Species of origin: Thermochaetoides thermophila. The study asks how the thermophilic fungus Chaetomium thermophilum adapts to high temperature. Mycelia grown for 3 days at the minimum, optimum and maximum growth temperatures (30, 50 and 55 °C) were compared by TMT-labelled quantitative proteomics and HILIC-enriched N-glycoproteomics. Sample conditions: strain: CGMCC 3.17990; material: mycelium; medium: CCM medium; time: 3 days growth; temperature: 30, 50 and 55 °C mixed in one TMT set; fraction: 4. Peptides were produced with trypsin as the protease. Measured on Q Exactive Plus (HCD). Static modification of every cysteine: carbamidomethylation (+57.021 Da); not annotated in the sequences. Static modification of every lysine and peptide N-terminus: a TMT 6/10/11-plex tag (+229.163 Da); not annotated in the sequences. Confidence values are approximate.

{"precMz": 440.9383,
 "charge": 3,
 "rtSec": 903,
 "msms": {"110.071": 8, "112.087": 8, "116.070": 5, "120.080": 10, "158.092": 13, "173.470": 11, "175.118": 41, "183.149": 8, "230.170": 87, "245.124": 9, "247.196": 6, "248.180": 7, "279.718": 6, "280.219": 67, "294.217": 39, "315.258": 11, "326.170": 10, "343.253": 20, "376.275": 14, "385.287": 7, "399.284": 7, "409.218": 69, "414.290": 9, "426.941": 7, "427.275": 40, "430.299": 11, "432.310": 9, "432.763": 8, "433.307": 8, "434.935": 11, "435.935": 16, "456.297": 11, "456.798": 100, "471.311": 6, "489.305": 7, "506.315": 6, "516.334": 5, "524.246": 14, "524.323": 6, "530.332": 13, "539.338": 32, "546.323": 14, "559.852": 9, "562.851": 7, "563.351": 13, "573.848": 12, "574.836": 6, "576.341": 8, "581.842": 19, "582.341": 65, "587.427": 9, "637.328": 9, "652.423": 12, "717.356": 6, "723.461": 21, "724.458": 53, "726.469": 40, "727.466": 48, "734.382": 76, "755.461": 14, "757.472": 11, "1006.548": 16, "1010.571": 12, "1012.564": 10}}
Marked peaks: 456.798 (b4++); 230.170 (cleaved tag); 734.382 (y6); 409.218 (y3); 175.118 (y1); 294.217 (b1++); 524.246 (y4); 158.092 (y1-NH3); 530.332 (b5++); 573.848 (b6++); 434.935 (precursor-H2O+++); 120.080 (immonium F); 326.170 (internal-PID); 637.328 (y5); 587.427 (b1); 245.124 (y2-NH3); 112.087 (immonium R-NH3); 399.284 (b3++); 717.356 (y6-NH3)
Peptide call: KPIDFSR [0.99]
Mods: only the fixed ones; Bond coverage: 6 of 6; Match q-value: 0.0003; Precursor neutral mass: 1319.793 Da